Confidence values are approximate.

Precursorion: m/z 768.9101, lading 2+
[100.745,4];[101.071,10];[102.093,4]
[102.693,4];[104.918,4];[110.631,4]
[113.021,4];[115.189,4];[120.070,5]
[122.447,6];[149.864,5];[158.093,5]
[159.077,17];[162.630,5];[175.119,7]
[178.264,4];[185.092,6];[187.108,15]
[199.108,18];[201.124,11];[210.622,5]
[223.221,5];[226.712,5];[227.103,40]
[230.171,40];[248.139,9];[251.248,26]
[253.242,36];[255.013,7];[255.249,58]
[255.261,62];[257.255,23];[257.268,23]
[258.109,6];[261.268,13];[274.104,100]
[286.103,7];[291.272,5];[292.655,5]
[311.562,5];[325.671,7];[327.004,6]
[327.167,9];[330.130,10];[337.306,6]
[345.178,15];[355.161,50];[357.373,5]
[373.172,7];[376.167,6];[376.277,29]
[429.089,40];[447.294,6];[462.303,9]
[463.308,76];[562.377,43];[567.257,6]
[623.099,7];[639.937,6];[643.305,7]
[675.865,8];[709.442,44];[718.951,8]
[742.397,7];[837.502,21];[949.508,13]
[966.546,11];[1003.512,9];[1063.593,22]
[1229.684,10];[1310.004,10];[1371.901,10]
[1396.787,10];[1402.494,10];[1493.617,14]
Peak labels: 376.277 (y1 +K[TMT6plex]); 463.308 (y2 +S); 562.377 (y3 +V); 709.442 (y4 +F); 837.502 (y5 +Q); 966.546 (y6 +E); 1063.593 (y7 +P); 159.077 (b2 +TG); 274.104 (b3 +D); 373.172 (b4 +V); 355.161 (b4-H2O); 345.178 (a4); 101.071 (imm(Q)); 230.171 (cleaved tag)
Ranked matches:
1) TGDVTPEQFVSK[TMT6plex] (99%)
PTMs: a TMT 6/10/11-plex tag on K12 | Formula: C65[13C]4H110N15[15N]O23 | Mass error: +1.4 ppm | Intensity explained: 41% | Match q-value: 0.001 | Protein: Glucosamine 6-phosphate N-acetyltransferase (A0A3Q2CDN4) | Position in protein: 63-74 | Species: Cyprinodon variegatus

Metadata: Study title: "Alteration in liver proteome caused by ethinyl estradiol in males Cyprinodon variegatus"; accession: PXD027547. The sample material stems from Cyprinodon variegatus. Conditions of this sample: run type: fraction series; material: liver; sex: male; TMT mix: 5 ethinyl estradiol 100 ng/L pools and 5 solvent control (DMSO) pools; time: 7 days exposure. Proteins were proteolysed with trypsin. The spectra were recorded on LTQ Orbitrap Elite.